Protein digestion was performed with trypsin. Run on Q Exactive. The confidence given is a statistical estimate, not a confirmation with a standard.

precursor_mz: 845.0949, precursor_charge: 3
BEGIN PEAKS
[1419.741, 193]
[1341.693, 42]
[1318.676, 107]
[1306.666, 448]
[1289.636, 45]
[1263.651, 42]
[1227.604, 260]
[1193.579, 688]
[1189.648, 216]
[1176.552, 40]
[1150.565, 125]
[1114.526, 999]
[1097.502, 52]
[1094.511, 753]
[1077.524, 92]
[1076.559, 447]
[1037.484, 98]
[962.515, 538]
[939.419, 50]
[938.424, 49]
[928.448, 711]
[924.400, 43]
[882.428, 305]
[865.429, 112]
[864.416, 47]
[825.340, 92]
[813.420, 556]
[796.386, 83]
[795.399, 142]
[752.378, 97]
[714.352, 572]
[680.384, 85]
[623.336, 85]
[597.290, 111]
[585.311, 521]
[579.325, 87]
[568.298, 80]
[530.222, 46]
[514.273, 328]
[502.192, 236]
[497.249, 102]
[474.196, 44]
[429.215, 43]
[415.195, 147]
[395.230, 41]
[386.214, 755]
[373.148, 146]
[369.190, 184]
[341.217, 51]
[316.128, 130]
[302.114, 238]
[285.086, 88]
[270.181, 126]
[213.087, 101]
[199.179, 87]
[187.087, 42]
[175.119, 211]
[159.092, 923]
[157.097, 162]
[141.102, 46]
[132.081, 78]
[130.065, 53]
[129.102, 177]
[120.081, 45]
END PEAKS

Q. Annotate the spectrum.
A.
175.119  y1
386.214  y3
514.273  y4
585.311  y5
714.352  y6
813.420  y7
928.448  y8
1114.526  y9
1227.604  y10
157.097  b1
270.181  b2
341.217  b3
579.325  b5
795.399  b7
882.428  b8
1094.511  b10
1193.579  b11
597.290  b11^2
1306.666  b12
1419.741  b13
369.190  y3-17
497.249  y4-17
796.386  y7-17
1097.502  y9-17
864.416  b8-18
129.102  a1
213.087  int(PD)
302.114  int(WD)
415.195  int(IWD)
530.222  int(WDVE)
159.092  Imm-W

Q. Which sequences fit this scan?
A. [Carbamyl]-IIATHTDSPDVLIWDVEAQPNR
Reliability: 0.85
Close rivals: none in contention

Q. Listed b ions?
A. b1, b2, b3, b5, b7, b8, b10, b11, b12 and b13.

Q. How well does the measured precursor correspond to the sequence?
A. Theoretical m/z = 845.0942, thus error = +0.8 ppm.